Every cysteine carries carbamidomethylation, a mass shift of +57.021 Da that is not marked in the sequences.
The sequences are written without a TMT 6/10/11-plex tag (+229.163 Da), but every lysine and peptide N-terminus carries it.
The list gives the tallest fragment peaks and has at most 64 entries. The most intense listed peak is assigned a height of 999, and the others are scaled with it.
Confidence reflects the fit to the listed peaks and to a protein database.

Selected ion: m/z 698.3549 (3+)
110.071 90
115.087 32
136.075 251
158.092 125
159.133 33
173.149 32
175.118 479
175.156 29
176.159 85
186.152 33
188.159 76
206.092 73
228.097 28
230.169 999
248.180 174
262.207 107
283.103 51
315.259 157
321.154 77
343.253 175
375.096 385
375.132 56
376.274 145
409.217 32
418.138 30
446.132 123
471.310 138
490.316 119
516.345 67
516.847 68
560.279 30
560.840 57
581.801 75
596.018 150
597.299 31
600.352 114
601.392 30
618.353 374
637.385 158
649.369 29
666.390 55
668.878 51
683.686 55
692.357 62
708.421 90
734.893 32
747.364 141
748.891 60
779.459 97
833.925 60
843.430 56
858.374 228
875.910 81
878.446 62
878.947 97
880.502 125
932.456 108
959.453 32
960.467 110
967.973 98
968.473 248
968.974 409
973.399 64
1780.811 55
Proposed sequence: LQEYKDTCSTAYR (good, 90%)
Elemental formula: C85[13C]8H147N21[15N]2O29S
Precursor error: -11.3 ppm
Share of listed intensity explained: 50%
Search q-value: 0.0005
Source protein: Exocyst complex component 4 (Exoc4, O35382)
Taxon: Mus musculus
Residues whose order the peaks leave open: Y4-K5, S9-T10
Fragment matches: {"Imm-Y": 136.08, "y(1)-17": 158.09, "y(1)": 175.12, "intact tag": 230.17, "a(1)": 315.26, "y(2)-17": 321.15, "b(1)": 343.25, "y(3)": 409.22, "b(2)": 471.31, "b(5)^2": 560.84, "y(5)": 597.30, "b(3)": 600.35, "b(6)^2": 618.35, "b(7)^2": 668.88, "p-18^3": 692.36, "y(10)^2": 747.36, "b(8)^2": 748.89, "b(10)-18^2": 833.93, "y(7)": 858.37, "y(12)^2": 875.91, "b(11)^2": 878.45, "b(11)^2 iso1": 878.95, "y(8)": 973.40}

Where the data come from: Source species: Mus musculus. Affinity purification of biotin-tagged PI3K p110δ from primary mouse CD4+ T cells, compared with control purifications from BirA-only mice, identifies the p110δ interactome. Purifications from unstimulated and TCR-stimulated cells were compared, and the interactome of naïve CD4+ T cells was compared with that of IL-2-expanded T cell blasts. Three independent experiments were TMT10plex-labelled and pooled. Experimental condition: material: CD4+ T cell blasts; extract: streptavidin affinity purification; mixed: p110δ-AviTag vs control pull-down, unstimulated vs TCR-stimulated. The digesting enzyme was trypsin. Spectra were recorded on Q Exactive Plus using HCD fragmentation.